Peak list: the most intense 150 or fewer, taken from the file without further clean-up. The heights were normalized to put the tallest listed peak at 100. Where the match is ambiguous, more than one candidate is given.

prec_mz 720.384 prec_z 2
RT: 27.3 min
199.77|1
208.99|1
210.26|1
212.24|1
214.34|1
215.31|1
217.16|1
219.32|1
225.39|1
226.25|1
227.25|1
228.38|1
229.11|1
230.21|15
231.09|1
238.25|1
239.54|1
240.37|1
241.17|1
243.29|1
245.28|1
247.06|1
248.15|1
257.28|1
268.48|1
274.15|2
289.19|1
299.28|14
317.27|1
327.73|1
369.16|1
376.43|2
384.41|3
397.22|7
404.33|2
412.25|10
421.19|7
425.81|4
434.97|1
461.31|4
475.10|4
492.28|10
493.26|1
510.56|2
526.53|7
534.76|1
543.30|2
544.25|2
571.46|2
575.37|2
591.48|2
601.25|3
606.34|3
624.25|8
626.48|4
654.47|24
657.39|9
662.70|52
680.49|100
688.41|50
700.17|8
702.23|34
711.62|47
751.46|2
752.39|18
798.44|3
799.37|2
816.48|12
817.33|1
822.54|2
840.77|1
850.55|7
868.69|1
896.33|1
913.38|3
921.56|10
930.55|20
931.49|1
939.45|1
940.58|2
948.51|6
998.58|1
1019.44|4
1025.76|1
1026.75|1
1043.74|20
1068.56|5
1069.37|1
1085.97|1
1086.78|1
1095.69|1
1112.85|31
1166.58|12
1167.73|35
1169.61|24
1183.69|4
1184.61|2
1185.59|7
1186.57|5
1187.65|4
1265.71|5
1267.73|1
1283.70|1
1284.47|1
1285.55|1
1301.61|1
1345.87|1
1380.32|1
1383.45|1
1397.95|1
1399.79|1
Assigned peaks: 274.15 = y2 +VR; 421.19 = y3 +F; 591.48 = y5 +VA; 688.41 = y6 +P; 816.48 = y7 +Q; 930.55 = y8 +N; 1043.74 = y9 +I; 397.22 = b1 +(tmt)-S(ph); 624.25 = b3 +IN; 752.39 = b4 +Q; 948.51 = b6 +PV; 1019.44 = b7 +A; 1166.58 = b8 +F; 1265.71 = b9 +V; 404.33 = y3-NH3; 798.44 = y7-H2O; 412.25 = b2-H3PO4; 606.34 = b3-H2O; 654.47 = b4-H3PO4; 751.46 = b5-H3PO4; 850.55 = b6-H3PO4; 921.56 = b7-H3PO4; 1068.56 = b8-H3PO4; 1167.73 = b9-H3PO4; 492.28 = y4 or b2-H2O; 711.62 = p-H2O^2+; 817.33 = y7 isotope; 1069.37 = b8-H3PO4 isotope
First choice: (tmt)-S(ph)INQPVAFVR
Certainty: 0.99
PTMs: a TMT 6/10/11-plex tag on the N-terminus and phosphorylation on S1
Matched intensity: 46%
Precursor neutral mass: 1438.753 Da
Order not fixed by the main ion series: none

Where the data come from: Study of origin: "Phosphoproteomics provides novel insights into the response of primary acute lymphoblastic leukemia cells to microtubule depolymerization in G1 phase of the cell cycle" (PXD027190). The sample under study is from Homo sapiens. Sample details: strain: ALL-5 primary acute lymphoblastic leukemia cells; material: cells (G1 phase, elutriated); health: acute lymphoblastic leukemia; medium: Iscove's Modified Dulbecco's Medium with supplements; extract: phosphopeptide enriched (TiO2 and Fe-NTA). The digestion used trypsin. Measurements were performed with Orbitrap Fusion Lumos as the instrument. Low-resolution MS/MS; allow 0.5 m/z on fragment masses.